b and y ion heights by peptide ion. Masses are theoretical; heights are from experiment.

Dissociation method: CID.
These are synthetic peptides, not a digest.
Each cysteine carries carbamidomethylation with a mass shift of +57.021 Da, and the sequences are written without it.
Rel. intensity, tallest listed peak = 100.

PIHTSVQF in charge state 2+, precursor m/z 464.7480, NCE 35
166.086	24	y(1)
268.645	2	b(5)(2+)
294.145	10	y(2)
318.179	6	b(6)(2+)
348.203	3	b(3)
359.680	3	y(6)(2+)
382.208	100	b(7)(2+)
393.213	2	y(3)
449.251	4	b(4)
536.283	4	b(5)
581.293	2	y(5)
635.351	15	b(6)
763.410	33	b(7)

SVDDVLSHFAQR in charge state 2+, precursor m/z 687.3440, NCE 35
302.135	5	b(3)
303.178	5	y(2)
373.191	4	y(6)(2+)
374.215	14	y(3)
417.162	14	b(4)
429.733	7	y(7)(2+)
479.267	17	y(8)(2+)
516.230	8	b(5)
521.283	36	y(4)
536.780	34	y(9)(2+)
594.294	48	y(10)(2+)
629.314	5	b(6)
643.828	4	y(11)(2+)
658.342	47	y(5)
716.346	2	b(7)
745.374	100	y(6)
853.405	9	b(8)
858.458	85	y(7)
957.526	11	y(8)
1000.473	10	b(9)
1071.510	6	b(10)
1072.553	9	y(9)
1187.580	13	y(10)
1199.569	7	b(11)

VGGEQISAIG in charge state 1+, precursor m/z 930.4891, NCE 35
343.161	2	b(4)
471.220	3	b(5)
584.304	9	b(6)
588.335	1	y(6)
671.336	4	b(7)
742.373	39	b(8)
855.457	100	b(9)

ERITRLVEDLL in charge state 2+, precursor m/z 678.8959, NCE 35
286.151	1	b(2)
328.696	1	b(5)(2+)
434.772	4	b(7)(2+)
499.293	12	b(8)(2+)
556.807	100	b(9)(2+)
613.349	10	b(10)(2+)
614.375	26	y(10)(2+)
656.384	2	b(5)
958.557	2	y(8)
1071.641	4	y(9)

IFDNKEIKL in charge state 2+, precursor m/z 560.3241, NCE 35
260.197	19	y(2)
261.160	19	b(2)
373.281	34	y(3)
374.187	4	b(6)(2+)
376.187	10	b(3)
430.248	16	y(7)(2+)
490.230	3	b(4)
494.777	40	b(8)(2+)
502.324	5	y(4)
503.782	100	y(8)(2+)
618.325	8	b(5)
630.419	3	y(5)
744.461	16	y(6)
747.367	50	b(6)
859.488	58	y(7)
860.451	88	b(7)
988.546	3	b(8)
1006.557	8	y(8)

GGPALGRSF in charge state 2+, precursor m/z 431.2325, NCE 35
166.086	5	y(1)
212.103	3	b(3)
253.118	6	y(2)
283.140	12	b(4)
325.685	1	y(6)(2+)
348.693	2	b(8)(2+)
374.211	58	y(7)(2+)
396.224	83	b(5)
402.722	11	y(8)(2+)
409.219	12	y(3)
453.246	3	b(6)
466.241	100	y(4)
579.325	26	y(5)
609.347	7	b(7)
650.362	3	y(6)
696.379	6	b(8)

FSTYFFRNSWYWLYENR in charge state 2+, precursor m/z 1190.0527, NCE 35
418.204	5	y(3)
499.219	2	b(4)
581.268	33	y(4)
615.291	5	y(8)(2+)
668.809	5	b(10)(2+)
694.352	30	y(5)
715.828	5	y(10)(2+)
750.341	7	b(11)(2+)
793.356	5	b(6)
843.380	7	b(12)(2+)
867.413	5	y(12)(2+)
880.431	53	y(6)
899.922	12	b(13)(2+)
940.947	14	y(13)(2+)
949.457	35	b(7)
981.454	9	b(14)(2+)
1022.479	21	y(14)(2+)
1043.495	67	y(7)
1045.975	9	b(15)(2+)
1063.500	21	b(8)
1073.002	16	y(15)(2+)
1102.997	9	b(16)(2+)
1116.519	14	y(16)(2+)
1150.532	42	b(9)
1229.574	53	y(8)
1316.606	58	y(9)
1336.611	37	b(10)
1430.649	100	y(10)
1499.674	56	b(11)
1586.750	2	y(11)
1685.754	51	b(12)
1733.818	7	y(12)
1798.838	65	b(13)
1961.901	26	b(14)

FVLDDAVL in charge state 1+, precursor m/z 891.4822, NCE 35
417.234	2	y(4)
475.255	4	b(4)
532.261	8	y(5)
590.282	5	b(5)
645.345	11	y(6)
661.319	24	b(6)
760.388	100	b(7)

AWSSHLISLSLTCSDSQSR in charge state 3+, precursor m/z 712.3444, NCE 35
239.124	2	y(4)(2+)
258.124	6	b(2)
262.151	23	y(2)
296.638	2	y(5)(2+)
340.154	6	y(6)(2+)
341.669	4	b(6)(2+)
345.156	2	b(3)
390.210	16	y(3)
398.211	4	b(7)(2+)
420.169	15	y(7)(2+)
432.188	6	b(4)
441.727	4	b(8)(2+)
470.693	25	y(8)(2+)
477.242	27	y(4)
498.269	11	b(9)(2+)
527.235	19	y(9)(2+)
541.785	16	b(10)(2+)
569.247	16	b(5)
570.751	22	y(10)(2+)
592.269	56	y(5)
598.327	28	b(11)(2+)
627.293	28	y(11)(2+)
648.851	80	b(12)(2+)
670.809	30	y(12)(2+)
679.301	79	y(6)
682.331	7	b(6)
727.351	7	y(13)(2+)
728.866	15	b(13)(2+)
772.382	15	b(14)(2+)
783.893	14	y(14)(2+)
795.415	35	b(7)
829.896	38	b(15)(2+)
839.331	98	y(7)
852.423	6	y(15)(2+)
882.447	19	b(8)
895.939	1	y(16)(2+)
937.441	81	b(17)(2+)
939.455	6	y(17)(2+)
940.379	100	y(8)
980.957	16	b(18)(2+)
995.531	36	b(9)
1053.463	10	y(9)
1082.563	25	b(10)
1140.495	20	y(10)
1195.647	10	b(11)
1296.695	6	b(12)

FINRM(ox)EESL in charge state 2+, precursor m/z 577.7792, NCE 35
219.134	24	y(2)
261.160	11	b(2)
348.177	3	y(3)
375.203	2	b(3)
404.195	3	b(6)(2+)
447.703	2	y(7)(2+)
468.716	22	b(7)(2+)
477.219	2	y(4)
504.245	13	y(8)(2+)
512.232	100	b(8)(2+)
531.304	6	b(4)
624.255	3	y(5)
678.339	6	b(5)
780.356	5	y(6)
807.382	15	b(6)
894.399	39	y(7)
936.424	60	b(7)
1023.456	11	b(8)

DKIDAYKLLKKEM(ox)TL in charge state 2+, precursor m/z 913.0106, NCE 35
357.213	6	b(3)
380.185	4	y(3)
417.721	4	b(7)(2+)
472.240	13	b(4)
543.277	7	b(5)
594.853	6	b(10)(2+)
637.323	26	y(5)
641.876	6	y(10)(2+)
658.900	6	b(11)(2+)
677.394	6	y(11)(2+)
706.341	19	b(6)
723.422	13	b(12)(2+)
734.908	9	y(12)(2+)
765.417	31	y(6)
791.450	19	y(13)(2+)
796.939	22	b(13)(2+)
834.436	20	b(7)
847.463	61	b(14)(2+)
855.497	100	y(14)(2+)
878.502	28	y(7)
947.520	15	b(8)
991.586	20	y(8)
1060.604	33	b(9)
1119.681	15	y(9)
1188.699	20	b(10)
1282.744	9	y(10)
1316.794	13	b(11)
1353.781	15	y(11)
1445.836	6	b(12)
1468.808	7	y(12)

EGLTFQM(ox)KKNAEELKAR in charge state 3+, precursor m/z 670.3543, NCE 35
374.251	12	y(3)
465.754	19	y(8)(2+)
487.335	38	y(4)
529.801	38	y(9)(2+)
540.281	6	b(9)(2+)
593.849	12	y(10)(2+)
597.303	6	b(10)(2+)
616.378	50	y(5)
632.821	6	b(11)(2+)
697.343	6	b(12)(2+)
731.396	31	y(12)(2+)
745.420	38	y(6)
761.864	12	b(13)(2+)
804.930	94	y(13)(2+)
816.457	31	y(7)
818.406	6	b(14)(2+)
823.365	31	b(7)
855.454	100	y(14)(2+)
911.996	12	y(15)(2+)
917.972	12	b(16)(2+)
930.500	44	y(8)

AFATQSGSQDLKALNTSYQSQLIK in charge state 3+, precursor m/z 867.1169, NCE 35
260.197	1	y(2)
290.150	4	b(3)
373.281	7	y(3)
391.198	8	b(4)
440.250	2	y(7)(2+)
483.766	3	y(8)(2+)
501.340	12	y(4)
519.256	8	b(5)
588.372	26	y(5)
591.312	5	y(10)(2+)
606.288	6	b(6)
617.807	2	b(12)(2+)
647.854	3	y(11)(2+)
653.325	34	b(13)(2+)
663.310	3	b(7)
683.372	3	y(12)(2+)
709.867	31	b(14)(2+)
716.430	21	y(6)
747.420	18	y(13)(2+)
750.342	3	b(8)
766.889	20	b(15)(2+)
803.962	12	y(14)(2+)
817.413	22	b(16)(2+)
878.400	2	b(9)
879.493	25	y(7)
925.505	12	y(16)(2+)
942.460	4	b(18)(2+)
966.525	36	y(8)
969.021	12	y(17)(2+)
993.427	8	b(10)
997.531	60	y(18)(2+)
1006.490	11	b(19)(2+)
1041.047	100	y(19)(2+)
1050.006	6	b(20)(2+)
1067.573	26	y(9)
1105.077	39	y(20)(2+)
1106.511	28	b(11)
1114.035	11	b(21)(2+)
1155.600	33	y(21)(2+)
1170.577	17	b(22)(2+)
1181.616	55	y(10)
1191.119	37	y(22)(2+)
1227.119	59	b(23)(2+)
1234.606	4	b(12)
1294.700	5	y(11)
1305.643	4	b(13)
1365.737	5	y(12)
1418.727	9	b(14)
1532.770	2	b(15)

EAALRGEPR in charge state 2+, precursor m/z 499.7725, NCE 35
175.119	11	y(1)
272.124	88	b(3)
299.669	1	b(6)(2+)
364.190	1	b(7)(2+)
399.733	2	y(7)(2+)
401.214	1	y(3)
435.251	31	y(8)(2+)
458.236	13	y(4)
541.309	4	b(5)
598.331	9	b(6)
727.421	100	y(6)
824.426	4	b(8)
869.495	1	y(8)